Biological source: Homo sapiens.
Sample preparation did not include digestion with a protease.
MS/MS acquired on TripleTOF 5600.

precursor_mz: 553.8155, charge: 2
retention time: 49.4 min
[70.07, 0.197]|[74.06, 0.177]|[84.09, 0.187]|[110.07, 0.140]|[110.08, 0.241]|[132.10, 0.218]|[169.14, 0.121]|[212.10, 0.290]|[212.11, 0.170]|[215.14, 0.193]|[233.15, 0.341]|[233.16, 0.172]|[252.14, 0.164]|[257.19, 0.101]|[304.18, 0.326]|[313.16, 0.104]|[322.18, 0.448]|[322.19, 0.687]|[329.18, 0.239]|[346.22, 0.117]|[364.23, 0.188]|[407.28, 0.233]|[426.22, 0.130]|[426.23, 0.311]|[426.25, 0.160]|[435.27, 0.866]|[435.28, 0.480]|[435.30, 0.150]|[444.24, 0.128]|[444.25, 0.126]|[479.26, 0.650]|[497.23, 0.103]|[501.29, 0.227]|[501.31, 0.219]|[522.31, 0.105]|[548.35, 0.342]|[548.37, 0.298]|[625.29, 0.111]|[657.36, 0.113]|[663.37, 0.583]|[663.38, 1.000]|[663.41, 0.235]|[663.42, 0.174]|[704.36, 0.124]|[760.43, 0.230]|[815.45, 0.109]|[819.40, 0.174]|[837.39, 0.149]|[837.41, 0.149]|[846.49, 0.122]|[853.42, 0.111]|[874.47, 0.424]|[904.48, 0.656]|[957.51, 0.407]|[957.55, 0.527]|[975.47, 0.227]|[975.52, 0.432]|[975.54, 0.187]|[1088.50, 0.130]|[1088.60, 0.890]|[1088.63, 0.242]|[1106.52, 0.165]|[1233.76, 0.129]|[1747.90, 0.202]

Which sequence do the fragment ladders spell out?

The neutral mass is 1105.616 Da for the 2+ precursor at m/z 553.8155.

Take a proton (1.007) as the start and read the b series from the N-terminus:
b ion 322.19: +321.18 = a gap, left open
b ion 435.27: +113.08 = L/I
b ion 548.35: +113.08 = L/I
b ion 663.38: +115.03 = D
b ion 760.43: +97.05 = P
b ion 874.47: +114.04 = N
b ion 975.52: +101.05 = T
Last b ion to whole peptide (MH+, less water): 113.09 = L/I

Result: [321.18]LLDPNTL, incomplete where a mass is shown. I and L are not distinguished.

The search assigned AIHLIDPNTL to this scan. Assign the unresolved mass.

321.18 Da is AIH, whose residues add up to 321.180.
Total: 1105.613 Da calculated, 1105.616 Da from the precursor.

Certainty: 99%
Identified fragments:
663.38	b6
435.27	b4
322.19	b3
904.48	y8-H2O
479.26	b9-H2O^2
975.52	b9
874.47	b8
957.51	b9-H2O
548.35	b5
233.15	y2
426.23	y4-H2O
329.18	y3-H2O
760.43	b7
215.14	y2-H2O
364.23	IHL internal
110.07	immonium H
444.24	y4